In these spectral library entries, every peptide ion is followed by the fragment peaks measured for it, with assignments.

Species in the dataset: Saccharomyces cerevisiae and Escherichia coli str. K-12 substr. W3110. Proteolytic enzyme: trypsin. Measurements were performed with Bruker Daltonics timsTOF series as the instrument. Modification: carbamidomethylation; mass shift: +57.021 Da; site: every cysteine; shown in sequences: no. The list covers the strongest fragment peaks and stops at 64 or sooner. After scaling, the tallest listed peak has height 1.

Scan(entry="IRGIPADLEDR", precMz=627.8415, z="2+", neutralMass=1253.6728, msms=[(244.165, 0.01), (290.144, 0.01, "y2"), (310.186, 0.01, "b3-NH3"), (395.275, 0.01), (397.204, 0.02), (412.308, 0.01), (440.302, 0.02, "b4"), (532.273, 0.06, "y4"), (570.829, 0.01), (723.414, 0.07, "b7"), (756.443, 0.02), (815.380, 0.07, "y7"), (897.449, 0.02), (965.543, 0.03, "b9"), (972.475, 0.01), (985.494, 0.05, "y9"), (1080.561, 0.04, "b10"), (1099.582, 0.02), (1124.579, 0.01, "y10-NH3"), (1140.651, 0.03), (1212.657, 0.02), (1236.657, 0.02), (1254.677, 1.00, "precursor")])
Certainty: 0.99